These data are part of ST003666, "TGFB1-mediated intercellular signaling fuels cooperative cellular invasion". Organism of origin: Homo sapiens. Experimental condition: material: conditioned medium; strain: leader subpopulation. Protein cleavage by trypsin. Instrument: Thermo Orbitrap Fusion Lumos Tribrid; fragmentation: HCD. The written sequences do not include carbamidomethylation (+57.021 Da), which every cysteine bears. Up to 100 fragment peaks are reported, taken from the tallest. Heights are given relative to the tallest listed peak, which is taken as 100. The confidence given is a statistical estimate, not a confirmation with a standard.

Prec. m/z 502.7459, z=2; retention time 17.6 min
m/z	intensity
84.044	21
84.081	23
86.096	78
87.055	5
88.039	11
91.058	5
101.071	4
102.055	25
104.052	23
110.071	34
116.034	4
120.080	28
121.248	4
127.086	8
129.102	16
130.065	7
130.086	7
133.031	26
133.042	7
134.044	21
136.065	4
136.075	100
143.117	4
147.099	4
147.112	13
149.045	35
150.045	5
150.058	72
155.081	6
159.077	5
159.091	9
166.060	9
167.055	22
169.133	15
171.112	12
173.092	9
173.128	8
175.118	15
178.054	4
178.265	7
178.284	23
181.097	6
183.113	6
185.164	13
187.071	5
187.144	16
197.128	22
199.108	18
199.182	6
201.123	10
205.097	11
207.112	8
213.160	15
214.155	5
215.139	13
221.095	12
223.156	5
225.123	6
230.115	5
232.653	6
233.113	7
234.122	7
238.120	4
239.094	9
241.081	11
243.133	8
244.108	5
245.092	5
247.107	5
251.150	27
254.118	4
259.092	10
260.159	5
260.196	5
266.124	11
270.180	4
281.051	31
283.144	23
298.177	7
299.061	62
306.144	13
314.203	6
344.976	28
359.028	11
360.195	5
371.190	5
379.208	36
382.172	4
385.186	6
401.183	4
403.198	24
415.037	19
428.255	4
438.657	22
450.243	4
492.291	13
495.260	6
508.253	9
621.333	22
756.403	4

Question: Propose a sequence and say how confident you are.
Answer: IHQIEYAM
ID confidence: confident

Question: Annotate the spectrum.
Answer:
84.04: imm(E-H2O)
86.10: imm(L/I)
101.07: imm(Q)
102.06: imm(E)
104.05: imm(M)
110.07: imm(H)
136.08: imm(Y)
150.06: y(1)
221.10: y(2)
223.16: a(2)
251.15: b(2)
371.19: int QIE
379.21: b(3)
492.29: b(4)
508.25: int HQIE
621.33: b(5)